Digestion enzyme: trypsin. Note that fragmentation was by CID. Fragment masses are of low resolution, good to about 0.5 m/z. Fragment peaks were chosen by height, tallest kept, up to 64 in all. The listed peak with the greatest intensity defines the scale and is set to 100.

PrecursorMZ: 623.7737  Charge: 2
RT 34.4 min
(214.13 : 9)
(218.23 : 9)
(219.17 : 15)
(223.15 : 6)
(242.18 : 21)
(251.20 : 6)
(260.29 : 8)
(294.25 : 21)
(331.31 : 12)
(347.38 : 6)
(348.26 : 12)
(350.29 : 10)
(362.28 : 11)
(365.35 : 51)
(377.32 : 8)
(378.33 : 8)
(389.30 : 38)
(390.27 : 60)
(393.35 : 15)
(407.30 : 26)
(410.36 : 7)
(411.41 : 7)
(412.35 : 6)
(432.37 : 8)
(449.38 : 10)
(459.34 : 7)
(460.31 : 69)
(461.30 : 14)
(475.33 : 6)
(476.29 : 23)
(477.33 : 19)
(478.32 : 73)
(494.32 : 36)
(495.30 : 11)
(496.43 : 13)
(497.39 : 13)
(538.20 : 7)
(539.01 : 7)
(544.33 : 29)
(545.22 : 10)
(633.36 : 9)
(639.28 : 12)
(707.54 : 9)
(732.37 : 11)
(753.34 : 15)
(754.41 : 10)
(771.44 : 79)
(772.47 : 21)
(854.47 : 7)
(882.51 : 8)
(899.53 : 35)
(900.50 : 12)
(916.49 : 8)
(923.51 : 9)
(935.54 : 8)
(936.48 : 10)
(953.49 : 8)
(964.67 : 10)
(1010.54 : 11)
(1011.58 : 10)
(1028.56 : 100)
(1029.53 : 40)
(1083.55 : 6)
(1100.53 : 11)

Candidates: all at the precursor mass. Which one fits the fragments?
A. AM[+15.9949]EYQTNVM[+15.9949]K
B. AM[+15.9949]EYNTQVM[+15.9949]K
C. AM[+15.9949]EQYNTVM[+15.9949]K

Answer: C
Matched fragment ions of the b and y series: 10 for A, 9 for B and 14 for C.

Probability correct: 99%
Fragment assignments:
219.17: b2
294.25: y2
348.26: b3
393.35: y3
459.34: b4-NH3
476.29: b4
494.32: y4
495.30: y4 M+1
639.28: b5
753.34: b6
771.44: y6
772.47: y6 M+1
854.47: b7
882.51: y7-NH3
899.53: y7
900.50: y7 M+1
935.54: b8-H2O
936.48: b8-NH3
953.49: b8
1010.54: y8-H2O
1028.56: y8
1029.53: y8 M+1
1083.55: b9-NH3
1100.53: b9